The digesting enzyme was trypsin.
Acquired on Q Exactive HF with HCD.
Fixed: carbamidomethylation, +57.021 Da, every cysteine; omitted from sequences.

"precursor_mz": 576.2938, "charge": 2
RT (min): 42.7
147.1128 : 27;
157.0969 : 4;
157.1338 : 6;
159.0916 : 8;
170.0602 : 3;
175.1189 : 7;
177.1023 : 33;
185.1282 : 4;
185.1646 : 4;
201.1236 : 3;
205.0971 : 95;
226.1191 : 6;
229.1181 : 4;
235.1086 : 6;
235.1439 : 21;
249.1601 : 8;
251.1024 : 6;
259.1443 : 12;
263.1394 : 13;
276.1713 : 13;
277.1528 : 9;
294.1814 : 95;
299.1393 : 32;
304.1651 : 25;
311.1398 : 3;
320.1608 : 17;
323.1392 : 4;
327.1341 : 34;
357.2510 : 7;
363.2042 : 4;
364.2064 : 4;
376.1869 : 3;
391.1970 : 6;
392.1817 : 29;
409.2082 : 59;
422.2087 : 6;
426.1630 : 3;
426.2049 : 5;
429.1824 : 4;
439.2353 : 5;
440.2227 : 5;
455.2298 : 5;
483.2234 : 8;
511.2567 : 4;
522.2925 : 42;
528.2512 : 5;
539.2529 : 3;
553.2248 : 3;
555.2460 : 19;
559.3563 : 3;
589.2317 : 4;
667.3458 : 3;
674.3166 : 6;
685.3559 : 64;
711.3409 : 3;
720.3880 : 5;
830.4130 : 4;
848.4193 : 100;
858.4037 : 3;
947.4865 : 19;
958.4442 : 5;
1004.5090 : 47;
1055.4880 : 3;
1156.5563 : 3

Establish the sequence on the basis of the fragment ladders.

From precursor m/z 576.2938 and charge 2+, the neutral mass comes to 1150.573 Da.

y ladder, starting at 19.018 for water plus a proton, read from the C-terminus:
y1 147.1128: +128.0950 = K
y2 294.1814: +147.0686 = F
y3 409.2082: +115.0268 = D
y4 522.2925: +113.0843 = L/I
y5 685.3559: +163.0634 = Y
y6 848.4193: +163.0634 = Y
y7 947.4865: +99.0672 = V
y8 1004.5090: +57.0225 = G
Subtracting the last y ion from MH+: 147.07 = F

Stepping through the b ions from the N-terminus, beginning from a proton (1.007):
b2 205.0971: +204.0898 = perhaps F + G (order unknown)
b3 304.1651: +99.0680 = V
b 858.4037: +554.2386 = a gap of unknown composition
Delta mass, final b ion to full peptide (MH+ minus water): 275.17 = perhaps F + K (order unknown)

Spectrum assigned to FGVYYIDFK (calc. 1150.570 Da). Note that the steps do not separate L from I.

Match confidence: 99%
Fragment matches: 147.1128 (y1); 157.0969 (int. GV); 177.1023 (a2); 201.1236 (int. ID-CO); 205.0971 (b2); 229.1181 (int. ID); 235.1439 (int. VY-CO); 263.1394 (int. VY); 276.1713 (a3); 277.1528 (y2-NH3); 294.1814 (y2); 299.1393 (int. YY-CO); 304.1651 (b3); 320.1608 (int. GVY); 327.1341 (int. YY); 376.1869 (int. IDF); 391.1970 (y3-H2O); 392.1817 (y3-NH3); 409.2082 (y3); 426.2049 (int. VYY); 483.2234 (int. GVYY); 522.2925 (y4); 539.2529 (int. YIDF); 555.2460 (int. YYID); 667.3458 (y5-H2O); 685.3559 (y5); 830.4130 (y6-H2O); 848.4193 (y6); 858.4037 (b7); 947.4865 (y7); 1004.5090 (y8)